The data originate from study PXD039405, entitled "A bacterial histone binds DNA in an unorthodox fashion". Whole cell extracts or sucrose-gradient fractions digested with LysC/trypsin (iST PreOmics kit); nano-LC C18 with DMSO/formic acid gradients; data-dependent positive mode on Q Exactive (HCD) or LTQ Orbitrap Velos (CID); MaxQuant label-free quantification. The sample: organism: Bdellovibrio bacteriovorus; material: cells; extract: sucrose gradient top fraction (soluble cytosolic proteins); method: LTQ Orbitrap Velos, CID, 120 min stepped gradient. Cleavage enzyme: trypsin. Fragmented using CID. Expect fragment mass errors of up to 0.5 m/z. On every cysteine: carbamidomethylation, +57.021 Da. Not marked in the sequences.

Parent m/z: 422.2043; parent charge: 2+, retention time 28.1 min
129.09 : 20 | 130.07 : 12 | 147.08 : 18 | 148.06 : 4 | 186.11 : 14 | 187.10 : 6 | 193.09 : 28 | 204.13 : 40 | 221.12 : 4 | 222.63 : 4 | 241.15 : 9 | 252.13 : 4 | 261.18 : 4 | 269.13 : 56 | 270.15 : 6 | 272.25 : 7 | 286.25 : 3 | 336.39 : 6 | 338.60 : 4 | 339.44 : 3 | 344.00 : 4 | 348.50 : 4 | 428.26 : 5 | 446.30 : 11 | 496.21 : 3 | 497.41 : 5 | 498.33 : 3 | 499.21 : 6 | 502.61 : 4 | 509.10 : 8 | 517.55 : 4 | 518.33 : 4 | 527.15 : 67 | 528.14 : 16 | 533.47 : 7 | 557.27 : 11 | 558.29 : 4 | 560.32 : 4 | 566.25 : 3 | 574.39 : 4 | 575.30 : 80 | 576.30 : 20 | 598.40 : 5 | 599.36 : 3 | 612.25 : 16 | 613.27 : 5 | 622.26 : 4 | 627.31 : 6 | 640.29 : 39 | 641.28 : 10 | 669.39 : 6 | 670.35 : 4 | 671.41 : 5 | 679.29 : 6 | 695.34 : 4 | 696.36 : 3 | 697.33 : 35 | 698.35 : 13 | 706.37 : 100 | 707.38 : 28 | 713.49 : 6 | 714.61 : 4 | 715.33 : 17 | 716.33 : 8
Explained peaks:
147.08 y1 +K
204.13 y2 +G
446.30 y4 +EI
575.30 y5 +E
706.37 y6 +M
269.13 b2 +HM
527.15 b4 +EE
640.29 b5 +I
697.33 b6 +G
129.09 y1-H2O
186.11 y2-H2O
428.26 y4-H2O
557.27 y5-H2O
509.10 b4-H2O
622.26 b5-H2O
679.29 b6-H2O
241.15 a2
499.21 a4
612.25 a5
528.14 b4 isotope
576.30 y5 isotope
641.28 b5 isotope
698.35 b6 isotope
707.38 y6 isotope
Interpretation: HMEEIGK
Match probability: 99%
PTMs: none | Calculated monoisotopic mass: 842.3956 Da | Cleavages seen: 6 of 6 | Organism: Bdellovibrio bacteriovorus